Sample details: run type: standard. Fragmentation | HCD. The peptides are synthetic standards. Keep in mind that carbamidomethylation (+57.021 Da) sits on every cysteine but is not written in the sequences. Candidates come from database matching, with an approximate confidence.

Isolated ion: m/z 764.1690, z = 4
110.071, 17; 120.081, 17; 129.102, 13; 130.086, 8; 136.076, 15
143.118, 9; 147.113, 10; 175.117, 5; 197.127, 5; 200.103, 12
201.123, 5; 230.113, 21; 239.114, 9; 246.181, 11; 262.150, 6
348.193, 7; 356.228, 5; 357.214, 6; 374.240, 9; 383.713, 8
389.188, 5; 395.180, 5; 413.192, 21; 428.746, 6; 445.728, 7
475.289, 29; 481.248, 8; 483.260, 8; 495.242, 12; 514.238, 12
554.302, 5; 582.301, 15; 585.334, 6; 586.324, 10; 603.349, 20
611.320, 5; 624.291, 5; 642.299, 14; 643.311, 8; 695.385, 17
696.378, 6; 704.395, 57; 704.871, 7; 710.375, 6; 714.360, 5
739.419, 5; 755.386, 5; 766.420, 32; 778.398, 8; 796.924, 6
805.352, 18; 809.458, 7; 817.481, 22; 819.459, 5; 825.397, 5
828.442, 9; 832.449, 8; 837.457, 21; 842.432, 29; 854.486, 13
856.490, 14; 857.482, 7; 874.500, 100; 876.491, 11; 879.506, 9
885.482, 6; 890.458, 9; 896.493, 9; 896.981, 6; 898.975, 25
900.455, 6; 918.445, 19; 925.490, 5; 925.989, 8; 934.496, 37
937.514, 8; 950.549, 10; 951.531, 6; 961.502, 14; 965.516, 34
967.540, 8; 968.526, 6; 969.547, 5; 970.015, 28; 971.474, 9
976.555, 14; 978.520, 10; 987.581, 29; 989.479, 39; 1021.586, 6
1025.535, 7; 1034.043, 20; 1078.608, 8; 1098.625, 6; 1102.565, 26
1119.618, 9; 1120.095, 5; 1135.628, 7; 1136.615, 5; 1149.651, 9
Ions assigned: 147.113 = y1 | 246.181 = y2 | 374.240 = y3 | 475.289 = y4 | 603.349 = y5 | 704.395 = y6 | 817.481 = y7 | 874.500 = y8 | 987.581 = y9 | 976.555 = y18++ | 695.385 = y25++++ | 413.192 = b3 | 514.238 = b4 | 642.299 = b5 | 805.352 = b6 | 918.445 = b7 | 989.479 = b8 | 495.242 = b8++ | 1102.565 = b9 | 778.398 = b13++ | 842.432 = b14++ | 898.975 = b15++ | 934.496 = b16++ | 970.015 = b17++ | 1034.043 = b18++ | 129.102 = y1-H2O | 130.086 = y1-NH3 | 356.228 = y3-H2O | 357.214 = y3-NH3 | 585.334 = y5-H2O | 586.324 = y5-NH3 | 856.490 = y8-H2O | 857.482 = y8-NH3 | 428.746 = y8-H2O++ | 1098.625 = y10-NH3 | 854.486 = y16-H2O++ | 967.540 = y18-H2O++ | 395.180 = b3-H2O | 624.291 = b5-H2O | 971.474 = b8-H2O | 890.458 = b15-NH3++ | 925.490 = b16-H2O++ | 925.989 = b16-NH3++ | 961.502 = b17-NH3++ | 1025.535 = b18-NH3++ | 200.103 = int(AQ) | 230.113 = int(TQ) | 239.114 = int(HT) | 348.193 = int(YLA) | 582.301 = int(PERAQ) | 110.071 = H immonium | 120.081 = F immonium | 136.076 = Y immonium
Peptide call: FQHTQYLALPERAQLAAQLGLTQTQVK, probability 99%
PTMs: none | Theoretical neutral mass: 3052.6458 Da | Precursor error: +0.4 ppm | Explained intensity: 70% | Bond coverage: 22 of 26 | Measured neutral mass: 3052.647 Da